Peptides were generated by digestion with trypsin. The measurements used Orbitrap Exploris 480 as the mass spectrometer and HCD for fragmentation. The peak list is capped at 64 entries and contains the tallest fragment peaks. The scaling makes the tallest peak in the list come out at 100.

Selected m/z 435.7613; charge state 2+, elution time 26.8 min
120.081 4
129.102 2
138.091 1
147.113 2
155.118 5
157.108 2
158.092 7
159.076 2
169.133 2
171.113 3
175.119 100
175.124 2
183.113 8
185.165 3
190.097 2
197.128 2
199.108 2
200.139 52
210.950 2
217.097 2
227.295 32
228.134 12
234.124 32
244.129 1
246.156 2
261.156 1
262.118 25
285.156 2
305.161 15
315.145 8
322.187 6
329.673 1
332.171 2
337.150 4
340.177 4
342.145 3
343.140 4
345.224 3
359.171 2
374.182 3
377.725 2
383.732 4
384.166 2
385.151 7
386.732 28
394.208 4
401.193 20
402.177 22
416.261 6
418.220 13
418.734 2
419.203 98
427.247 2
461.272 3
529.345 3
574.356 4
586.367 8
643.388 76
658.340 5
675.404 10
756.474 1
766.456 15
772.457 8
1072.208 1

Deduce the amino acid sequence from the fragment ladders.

The 2+ precursor ion, m/z 435.7613, has neutral mass 869.508 Da.

We read the y series from the C-terminus, starting from water plus a proton (19.018):
y1 175.119: +156.101 = R
y2 246.156: +71.037 = A
y3 345.224: +99.068 = V
y4 416.261: +71.037 = A
y5 529.345: +113.084 = L/I
y6 586.367: +57.022 = G
y7 643.388: +57.021 = G
y8 756.474: +113.086 = L/I
From the final y ion to the full peptide (MH+): 114.04 = N

b series, N-terminal end first, starting from the mass of a proton (1.007):
b2 228.134: +227.127 = a gap, perhaps A + R, or L/I + N, or Q + V
b3 285.156: +57.022 = G

Matched to NLGGLAVAR, 869.508 Da calc. The masses do not tell L from I, so that choice is not read from the ladders.

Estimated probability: 99%
Assigned peaks:
157.108,y1-H2O
158.092,y1-NH3
175.119,y1
200.139,a2
228.134,b2
246.156,y2
285.156,b3
345.224,y3
416.261,y4
427.247,parent-NH3(2+)
529.345,y5
586.367,y6
643.388,y7
756.474,y8